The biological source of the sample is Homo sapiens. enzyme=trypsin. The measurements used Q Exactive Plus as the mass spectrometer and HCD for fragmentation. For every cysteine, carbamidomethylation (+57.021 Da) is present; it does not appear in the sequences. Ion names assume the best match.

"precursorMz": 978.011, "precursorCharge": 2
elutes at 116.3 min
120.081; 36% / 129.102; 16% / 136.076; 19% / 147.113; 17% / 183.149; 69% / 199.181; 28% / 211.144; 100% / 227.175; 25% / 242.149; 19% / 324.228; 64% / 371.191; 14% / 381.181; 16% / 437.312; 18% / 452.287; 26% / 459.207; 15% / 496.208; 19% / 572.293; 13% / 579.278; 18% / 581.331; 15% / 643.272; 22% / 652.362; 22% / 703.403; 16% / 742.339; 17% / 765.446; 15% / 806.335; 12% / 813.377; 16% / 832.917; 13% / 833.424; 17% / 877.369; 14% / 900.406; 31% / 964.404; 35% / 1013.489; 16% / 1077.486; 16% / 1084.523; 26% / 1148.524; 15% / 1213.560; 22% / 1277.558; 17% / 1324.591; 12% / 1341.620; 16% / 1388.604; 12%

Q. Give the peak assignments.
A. 147.11 (y1 +K), 381.18 (y3 +SM(ox)), 496.21 (y4 +D), 643.27 (y5 +F), 806.34 (y6 +Y), 877.37 (y7 +A), 964.40 (y8 +S), 1077.49 (y9 +L), 1148.52 (y10 +A), 1277.56 (y11 +E), 227.18 (b2 +LL), 324.23 (b3 +P), 437.31 (b4 +L), 129.10 (y1-H2O), 579.28 (y5-CH4SO), 742.34 (y6-CH4SO), 813.38 (y7-CH4SO), 900.41 (y8-CH4SO), 1013.49 (y9-CH4SO), 1084.52 (y10-CH4SO), 1341.62 (y12-CH4SO), 1388.60 (y12-NH3), 199.18 (a2), 183.15 (LP-CO internal), 211.14 (LP internal), 242.15 (LQ internal), 371.19 (LQE internal), 452.29 (PLLQ internal), 581.33 (PLLQE internal), 652.36 (PLLQEA internal), 120.08 (imm(F)), 136.08 (imm(Y))

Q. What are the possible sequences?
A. LLPLLQEALSAYFDSM(ox)K, probability 0.99

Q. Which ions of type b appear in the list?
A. b2, b3 and b4.

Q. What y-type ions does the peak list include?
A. y1, y3, y4, y5, y6, y7, y8, y9, y10 and y11.

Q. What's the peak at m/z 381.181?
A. At m/z 381.181 the ion is y3, which denotes the last 3 residues (SMK), charge 1+.